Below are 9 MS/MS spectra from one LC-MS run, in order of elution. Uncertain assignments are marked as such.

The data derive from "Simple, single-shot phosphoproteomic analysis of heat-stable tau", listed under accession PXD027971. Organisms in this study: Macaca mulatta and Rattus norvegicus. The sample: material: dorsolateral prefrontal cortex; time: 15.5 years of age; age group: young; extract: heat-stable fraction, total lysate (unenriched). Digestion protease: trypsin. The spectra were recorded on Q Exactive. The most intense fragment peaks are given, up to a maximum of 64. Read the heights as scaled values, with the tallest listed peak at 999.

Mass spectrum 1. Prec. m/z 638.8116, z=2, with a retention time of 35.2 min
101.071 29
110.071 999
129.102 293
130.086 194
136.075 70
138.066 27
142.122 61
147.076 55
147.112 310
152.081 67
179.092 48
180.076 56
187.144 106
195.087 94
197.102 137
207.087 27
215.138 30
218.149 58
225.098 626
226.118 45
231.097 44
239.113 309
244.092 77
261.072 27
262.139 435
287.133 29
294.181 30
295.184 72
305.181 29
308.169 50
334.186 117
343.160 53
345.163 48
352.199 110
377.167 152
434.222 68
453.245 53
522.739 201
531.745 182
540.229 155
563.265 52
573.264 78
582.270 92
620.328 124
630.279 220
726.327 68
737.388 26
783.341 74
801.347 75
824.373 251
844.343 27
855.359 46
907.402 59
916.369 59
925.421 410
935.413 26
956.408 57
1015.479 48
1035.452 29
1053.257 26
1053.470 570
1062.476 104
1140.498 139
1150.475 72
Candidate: ITHTGQVYDDK (almost certain)
Mass error: -0.7 ppm | Share of listed intensity explained: 58% | Bond coverage: 8 of 10 | Precursor neutral mass: 1275.609 Da
Identified fragments: 101.071 (immonium Q) | 110.071 (immonium H) | 129.102 (y(1)-H2O) | 130.086 (y(1)-NH3) | 136.075 (immonium Y) | 147.112 (y(1)) | 187.144 (a(2)) | 215.138 (b(2)) | 239.113 (TH internal) | 262.139 (y(2)) | 287.133 (TGQ internal) | 334.186 (b(3)-H2O) | 352.199 (b(3)) | 377.167 (y(3)) | 453.245 (b(4)) | 522.739 (y(9)-H2O^2) | 531.745 (y(9)^2) | 540.229 (y(4)) | 573.264 (y(10)-H2O^2) | 582.270 (y(10)^2) | 737.388 (b(7)) | 824.373 (y(7)) | 907.402 (y(8)-H2O) | 925.421 (y(8)) | 1015.479 (b(9)) | 1062.476 (y(9))
Probably co-isolated: HSPTEYEESAK (2+, m/z 639.29): 218.149 (y(2)) | 225.098 (b(2)) | 305.181 (y(3)) | 434.222 (y(4)) | 563.265 (y(5)) | 726.327 (y(6)) | 844.343 (b(7)) | 1053.470 (y(9)) | 1140.498 (y(10))

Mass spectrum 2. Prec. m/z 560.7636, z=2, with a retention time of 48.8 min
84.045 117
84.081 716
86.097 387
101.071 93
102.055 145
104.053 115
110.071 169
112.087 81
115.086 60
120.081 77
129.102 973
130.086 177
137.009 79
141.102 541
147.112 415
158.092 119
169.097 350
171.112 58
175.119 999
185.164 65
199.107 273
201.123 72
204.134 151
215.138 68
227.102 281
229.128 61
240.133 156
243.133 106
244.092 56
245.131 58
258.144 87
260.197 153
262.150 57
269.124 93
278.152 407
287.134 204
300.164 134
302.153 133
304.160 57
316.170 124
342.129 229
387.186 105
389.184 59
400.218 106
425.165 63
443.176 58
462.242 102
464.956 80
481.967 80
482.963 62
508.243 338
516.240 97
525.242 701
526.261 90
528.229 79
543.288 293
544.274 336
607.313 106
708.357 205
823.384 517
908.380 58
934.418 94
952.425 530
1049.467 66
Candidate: APEDTVTEMK (almost certain)
Mass error: +0.8 ppm | Share of listed intensity explained: 54% | Bond coverage: 8 of 9 | Precursor neutral mass: 1119.513 Da
Identified fragments: 84.045 (immonium E-H2O) | 84.081 (immonium K-NH3) | 102.055 (immonium E) | 104.053 (immonium M) | 129.102 (y(1)-H2O) | 130.086 (y(1)-NH3) | 141.102 (a(2)) | 147.112 (y(1)) | 169.097 (b(2)) | 278.152 (y(2)) | 304.160 (y(5)^2) | 342.129 (PED internal) | 389.184 (y(3)-H2O) | 443.176 (PEDT internal) | 508.243 (y(4)) | 516.240 (y(9)-H2O^2) | 525.242 (y(9)^2) | 607.313 (y(5)) | 708.357 (y(6)) | 823.384 (y(7)) | 934.418 (y(8)-H2O) | 952.425 (y(8))

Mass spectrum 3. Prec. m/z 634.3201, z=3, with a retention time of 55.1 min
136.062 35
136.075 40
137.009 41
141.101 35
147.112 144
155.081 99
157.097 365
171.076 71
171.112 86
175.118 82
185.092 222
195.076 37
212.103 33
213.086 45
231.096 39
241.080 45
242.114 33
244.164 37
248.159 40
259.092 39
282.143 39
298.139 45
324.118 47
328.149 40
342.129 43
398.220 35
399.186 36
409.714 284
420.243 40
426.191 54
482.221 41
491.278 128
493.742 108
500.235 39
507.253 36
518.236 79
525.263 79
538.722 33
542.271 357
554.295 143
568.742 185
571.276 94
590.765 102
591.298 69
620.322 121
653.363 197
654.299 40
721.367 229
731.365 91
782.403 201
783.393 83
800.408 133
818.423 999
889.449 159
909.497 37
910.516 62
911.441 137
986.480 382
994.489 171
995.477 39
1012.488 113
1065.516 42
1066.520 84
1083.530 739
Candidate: KPAEQVEETAPTEATATK (almost certain)
Mass error: -2.1 ppm | Share of listed intensity explained: 63% | Bond coverage: 12 of 17 | Precursor neutral mass: 1899.938 Da
Identified fragments: 147.112 (y(1)) | 213.086 (ET-H2O internal) | 231.096 (ET internal) | 241.080 (EE-H2O internal) | 248.159 (y(2)) | 259.092 (EE internal) | 298.139 (PAE internal) | 328.149 (PTE internal) | 399.186 (ETAP internal) | 409.714 (y(8)^2) | 420.243 (y(4)) | 491.278 (y(5)) | 500.235 (PTEAT internal) | 525.263 (PAEQV internal) | 542.271 (b(10)^2) | 554.295 (b(5)) | 620.322 (y(6)) | 653.363 (b(6)) | 721.367 (y(7)) | 782.403 (b(7)) | 800.408 (y(8)-H2O) | 818.423 (y(8)) | 889.449 (y(9)) | 911.441 (b(8)) | 994.489 (b(9)-H2O) | 995.477 (b(9)-NH3) | 1012.488 (b(9)) | 1065.516 (b(10)-H2O) | 1066.520 (b(10)-NH3) | 1083.530 (b(10))

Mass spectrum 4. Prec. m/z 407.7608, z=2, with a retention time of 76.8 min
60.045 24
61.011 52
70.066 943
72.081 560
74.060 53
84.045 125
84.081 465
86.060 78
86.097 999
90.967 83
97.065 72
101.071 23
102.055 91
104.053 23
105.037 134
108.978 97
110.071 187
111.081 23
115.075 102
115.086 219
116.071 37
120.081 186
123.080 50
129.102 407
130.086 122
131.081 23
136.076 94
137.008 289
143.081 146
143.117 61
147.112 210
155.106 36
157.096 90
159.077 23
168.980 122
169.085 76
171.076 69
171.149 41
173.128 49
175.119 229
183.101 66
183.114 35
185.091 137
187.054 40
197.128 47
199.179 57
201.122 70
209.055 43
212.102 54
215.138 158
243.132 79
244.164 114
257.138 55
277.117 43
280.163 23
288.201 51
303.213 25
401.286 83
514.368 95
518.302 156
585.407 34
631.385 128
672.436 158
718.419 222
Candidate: AASALLLR (almost certain)
Mass error: -0.2 ppm | Share of listed intensity explained: 24% | Bond coverage: 6 of 7 | Precursor neutral mass: 813.507 Da
Identified fragments: 60.045 (immonium S) | 86.097 (immonium L/I) | 115.086 (a(2)) | 143.081 (b(2)) | 175.119 (y(1)) | 212.102 (b(3)-H2O) | 288.201 (y(2)) | 401.286 (y(3)) | 514.368 (y(4)) | 585.407 (y(5)) | 672.436 (y(6))

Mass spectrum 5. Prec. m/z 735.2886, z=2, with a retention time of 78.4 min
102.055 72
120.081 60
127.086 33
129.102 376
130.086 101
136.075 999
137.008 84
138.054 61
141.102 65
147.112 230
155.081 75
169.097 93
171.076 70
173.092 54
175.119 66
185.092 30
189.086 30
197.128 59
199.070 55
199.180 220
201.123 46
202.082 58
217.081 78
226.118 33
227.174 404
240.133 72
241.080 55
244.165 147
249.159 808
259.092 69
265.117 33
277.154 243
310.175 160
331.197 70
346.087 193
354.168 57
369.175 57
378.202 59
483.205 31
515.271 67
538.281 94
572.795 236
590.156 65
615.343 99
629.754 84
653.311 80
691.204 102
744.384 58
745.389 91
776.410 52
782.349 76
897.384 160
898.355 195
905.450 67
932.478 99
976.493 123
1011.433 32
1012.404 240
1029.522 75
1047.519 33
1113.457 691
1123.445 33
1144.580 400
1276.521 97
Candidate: LYT[+79.9663]DDEDDIYK (more likely than not); alternatively LY[+79.9663]TDDEDDIYK (less likely)
The doubt is over which residue is modified.
Precursor neutral mass: 1468.563 Da
Identified fragments (first sequence): 102.055 (immonium E) | 129.102 (y(1)-H2O) | 130.086 (y(1)-NH3) | 136.075 (immonium Y) | 147.112 (y(1)) | 249.159 (a(2)) | 277.154 (b(2)) | 310.175 (y(2)) | 538.281 (y(4)) | 629.754 (y(10)-H3PO4^2) | 653.311 (y(5)) | 782.349 (y(6)) | 897.384 (y(7)) | 1012.404 (y(8))

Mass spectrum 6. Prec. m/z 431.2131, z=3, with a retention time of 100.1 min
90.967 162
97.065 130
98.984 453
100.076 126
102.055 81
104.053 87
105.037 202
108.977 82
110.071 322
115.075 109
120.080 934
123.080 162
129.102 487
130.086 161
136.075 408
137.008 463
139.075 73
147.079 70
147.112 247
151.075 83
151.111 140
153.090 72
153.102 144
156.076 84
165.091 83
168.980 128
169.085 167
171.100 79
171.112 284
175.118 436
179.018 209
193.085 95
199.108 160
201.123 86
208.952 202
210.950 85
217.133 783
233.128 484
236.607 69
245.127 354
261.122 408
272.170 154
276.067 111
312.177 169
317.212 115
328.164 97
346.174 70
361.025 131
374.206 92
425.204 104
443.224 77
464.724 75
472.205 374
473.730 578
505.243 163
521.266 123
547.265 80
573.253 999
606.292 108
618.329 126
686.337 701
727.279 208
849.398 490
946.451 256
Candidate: TPFPYITC[+57.0215]HR (almost certain)
Mass error: -0.4 ppm | Share of listed intensity explained: 62% | Bond coverage: 8 of 9 | Precursor neutral mass: 1290.617 Da
Identified fragments: 110.071 (immonium H) | 120.080 (immonium F) | 136.075 (immonium Y) | 171.112 (a(2)) | 175.118 (y(1)) | 199.108 (b(2)) | 217.133 (PF-CO internal) | 233.128 (PY-CO internal) | 236.607 (y(3)^2) | 245.127 (PF internal) | 261.122 (PY internal) | 312.177 (y(2)) | 328.164 (b(3)-H2O) | 346.174 (b(3)) | 374.206 (PYI internal) | 425.204 (y(6)^2) | 443.224 (b(4)) | 464.724 (y(7)-H2O^2) | 472.205 (y(3)) | 473.730 (y(7)^2) | 505.243 (PFPY internal) | 547.265 (y(8)^2) | 573.253 (y(4)) | 606.292 (b(5)) | 618.329 (PFPYI internal) | 686.337 (y(5)) | 849.398 (y(6)) | 946.451 (y(7))

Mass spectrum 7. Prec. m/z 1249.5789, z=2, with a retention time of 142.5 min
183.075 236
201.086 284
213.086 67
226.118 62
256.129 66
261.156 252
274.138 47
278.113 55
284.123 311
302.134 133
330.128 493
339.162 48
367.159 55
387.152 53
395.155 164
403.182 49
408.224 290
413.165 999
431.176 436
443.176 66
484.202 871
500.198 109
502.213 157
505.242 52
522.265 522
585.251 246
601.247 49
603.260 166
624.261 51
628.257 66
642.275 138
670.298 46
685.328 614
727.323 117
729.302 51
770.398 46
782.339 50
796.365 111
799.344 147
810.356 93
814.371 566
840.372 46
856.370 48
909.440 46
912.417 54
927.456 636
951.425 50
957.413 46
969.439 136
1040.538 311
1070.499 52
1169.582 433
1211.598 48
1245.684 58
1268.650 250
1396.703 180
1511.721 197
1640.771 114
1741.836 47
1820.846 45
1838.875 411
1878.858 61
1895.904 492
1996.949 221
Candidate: [+42.0106]-SAETATGPTEDQVEILEYNFNK (almost certain)
Mass error: -2.6 ppm | Share of listed intensity explained: 83% | Bond coverage: 19 of 21 | Precursor neutral mass: 2497.143 Da
Identified fragments: 183.075 (b(2)-H2O) | 201.086 (b(2)) | 256.129 (TGP internal) | 261.156 (y(2)) | 274.138 (TAT internal) | 278.113 (YN internal) | 302.134 (a(3)) | 330.128 (b(3)) | 403.182 (a(4)) | 408.224 (y(3)) | 413.165 (b(4)-H2O) | 431.176 (b(4)) | 443.176 (PTED internal) | 484.202 (b(5)-H2O) | 502.213 (b(5)) | 505.242 (y(4)-NH3) | 522.265 (y(4)) | 585.251 (b(6)-H2O) | 603.260 (b(6)) | 642.275 (b(7)-H2O) | 670.298 (PTEDQV internal) | 685.328 (y(5)) | 796.365 (y(6)-H2O) | 814.371 (y(6)) | 840.372 (b(9)-H2O) | 909.440 (y(7)-H2O) | 927.456 (y(7)) | 1040.538 (y(8)) | 1169.582 (y(9)) | 1268.650 (y(10)) | 1396.703 (y(11)) | 1511.721 (y(12)) | 1640.771 (y(13)) | 1741.836 (y(14)) | 1838.875 (y(15)) | 1878.858 (y(16)-NH3) | 1895.904 (y(16)) | 1996.949 (y(17))

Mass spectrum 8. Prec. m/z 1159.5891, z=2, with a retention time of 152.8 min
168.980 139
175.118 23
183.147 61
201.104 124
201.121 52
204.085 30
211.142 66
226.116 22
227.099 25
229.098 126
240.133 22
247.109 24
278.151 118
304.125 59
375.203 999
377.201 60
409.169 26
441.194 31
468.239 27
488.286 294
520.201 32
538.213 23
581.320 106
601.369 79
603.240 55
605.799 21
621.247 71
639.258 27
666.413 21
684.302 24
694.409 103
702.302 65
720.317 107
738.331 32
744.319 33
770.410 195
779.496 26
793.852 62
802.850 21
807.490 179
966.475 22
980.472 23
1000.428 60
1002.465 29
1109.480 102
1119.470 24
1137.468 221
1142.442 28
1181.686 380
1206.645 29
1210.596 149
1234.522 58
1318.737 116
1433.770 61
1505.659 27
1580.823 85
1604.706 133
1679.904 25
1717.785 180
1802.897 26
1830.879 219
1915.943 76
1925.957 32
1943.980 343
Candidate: SSFSETVFDHPPSSVIILPMK (almost certain)
Mass error: -1.2 ppm | Share of listed intensity explained: 76% | Bond coverage: 14 of 20 | Precursor neutral mass: 2317.164 Da
Identified fragments: 183.147 (LP-CO internal) | 201.104 (PM-CO internal) | 201.121 (TV internal) | 211.142 (LP internal) | 229.098 (PM internal) | 278.151 (y(2)) | 304.125 (b(3)-H2O) | 375.203 (y(3)) | 409.169 (b(4)) | 468.239 (PPSSV internal) | 488.286 (y(4)) | 520.201 (b(5)-H2O) | 538.213 (b(5)) | 581.320 (PPSSVI internal) | 601.369 (y(5)) | 621.247 (b(6)-H2O) | 639.258 (b(6)) | 720.317 (b(7)-H2O) | 738.331 (b(7)) | 744.319 (b(14)-H2O^2) | 793.852 (b(15)-H2O^2) | 802.850 (b(15)^2) | 1000.428 (b(9)) | 1109.480 (a(10)) | 1119.470 (b(10)-H2O) | 1137.468 (b(10)) | 1181.686 (y(11)) | 1234.522 (b(11)) | 1318.737 (y(12)) | 1433.770 (y(13)) | 1505.659 (b(14)) | 1580.823 (y(14)) | 1604.706 (b(15)) | 1679.904 (y(15)) | 1717.785 (b(16)) | 1830.879 (b(17)) | 1925.957 (b(18)-H2O) | 1943.980 (b(18))

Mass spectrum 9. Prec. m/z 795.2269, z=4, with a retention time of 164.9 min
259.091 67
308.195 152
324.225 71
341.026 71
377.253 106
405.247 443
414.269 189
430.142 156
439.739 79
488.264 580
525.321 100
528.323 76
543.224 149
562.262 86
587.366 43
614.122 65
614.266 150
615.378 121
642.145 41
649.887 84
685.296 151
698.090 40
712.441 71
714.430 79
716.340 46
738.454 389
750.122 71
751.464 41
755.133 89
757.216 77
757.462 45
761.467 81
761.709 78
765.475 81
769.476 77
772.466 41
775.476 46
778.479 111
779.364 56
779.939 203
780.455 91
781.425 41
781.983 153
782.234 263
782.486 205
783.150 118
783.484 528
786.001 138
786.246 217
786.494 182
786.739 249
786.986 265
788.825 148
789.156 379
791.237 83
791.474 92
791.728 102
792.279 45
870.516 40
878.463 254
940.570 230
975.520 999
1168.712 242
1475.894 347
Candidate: AVKPQLAPLHLPPIPPPLPLLPPFGYPGLK (highly likely)
Mass error: -3.1 ppm | Share of listed intensity explained: 47% | Bond coverage: 9 of 29 | Precursor neutral mass: 3176.878 Da
Identified fragments: 308.195 (LPP internal) | 324.225 (LPL internal) | 405.247 (PPIP internal) | 414.269 (y(4)) | 439.739 (y(8)^2) | 488.264 (y(9)^2) | 528.323 (b(10)^2) | 562.262 (PPFGY internal) | 615.378 (PIPPPL internal) | 649.887 (y(12)^2) | 738.454 (b(14)^2) | 778.479 (b(15)-NH3^2) | 781.425 (y(7)) | 786.986 (b(15)^2) | 878.463 (y(8)) | 940.570 (b(18)^2) | 975.520 (y(9)) | 1168.712 (b(11)) | 1475.894 (b(14))